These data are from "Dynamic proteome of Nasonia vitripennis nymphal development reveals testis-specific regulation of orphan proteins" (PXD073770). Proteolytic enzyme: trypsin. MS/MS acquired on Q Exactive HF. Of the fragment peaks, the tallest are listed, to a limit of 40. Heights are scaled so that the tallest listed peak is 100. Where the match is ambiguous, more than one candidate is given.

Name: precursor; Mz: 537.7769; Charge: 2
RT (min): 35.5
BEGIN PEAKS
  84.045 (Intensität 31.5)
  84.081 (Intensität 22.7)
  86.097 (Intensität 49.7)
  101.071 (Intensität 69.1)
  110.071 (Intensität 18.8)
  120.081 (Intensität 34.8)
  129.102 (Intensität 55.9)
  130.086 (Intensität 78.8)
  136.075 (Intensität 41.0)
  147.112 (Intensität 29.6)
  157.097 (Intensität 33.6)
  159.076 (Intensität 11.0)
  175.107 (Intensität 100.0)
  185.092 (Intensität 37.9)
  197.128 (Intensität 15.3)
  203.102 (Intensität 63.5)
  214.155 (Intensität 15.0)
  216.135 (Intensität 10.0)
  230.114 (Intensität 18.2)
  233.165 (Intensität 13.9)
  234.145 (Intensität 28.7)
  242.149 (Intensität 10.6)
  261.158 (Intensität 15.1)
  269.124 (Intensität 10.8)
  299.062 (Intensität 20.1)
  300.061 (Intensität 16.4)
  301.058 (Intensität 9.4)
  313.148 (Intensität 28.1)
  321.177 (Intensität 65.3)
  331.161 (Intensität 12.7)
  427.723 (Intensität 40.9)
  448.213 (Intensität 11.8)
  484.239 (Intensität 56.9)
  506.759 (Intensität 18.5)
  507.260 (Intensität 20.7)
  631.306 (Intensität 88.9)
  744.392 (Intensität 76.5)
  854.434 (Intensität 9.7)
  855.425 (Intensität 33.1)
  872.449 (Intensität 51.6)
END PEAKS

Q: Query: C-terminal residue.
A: It is lysine (K).

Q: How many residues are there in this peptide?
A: The peptide is 9 residues long.

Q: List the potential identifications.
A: TTQIFYSSK
Assignment confidence: 0.99

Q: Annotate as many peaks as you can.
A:
84.05: Q-NH3 immonium
84.08: K-NH3 immonium
86.10: L/I immonium
101.07: Q immonium
120.08: F immonium
129.10: y1-H2O
130.09: y1-NH3
136.08: Y immonium
147.11: y1
175.11: a2
185.09: b2-H2O
203.10: b2
214.16: QI-CO internal
216.14: y2-H2O
230.11: TQ internal
233.17: IF-CO internal
234.15: y2
242.15: QI internal
261.16: IF internal
313.15: b3-H2O
321.18: y3
331.16: b3
427.72: y7-H2O 2+
484.24: y4
631.31: y5
744.39: y6
854.43: y7-H2O
855.43: y7-NH3
872.45: y7

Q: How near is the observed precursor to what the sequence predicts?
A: Calculation gives m/z 537.7769, hence an error of -0.1 ppm.

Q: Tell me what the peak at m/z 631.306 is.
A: m/z 631.306 is labelled y5, which refers to the last 5 residues (FYSSK), charge 1+.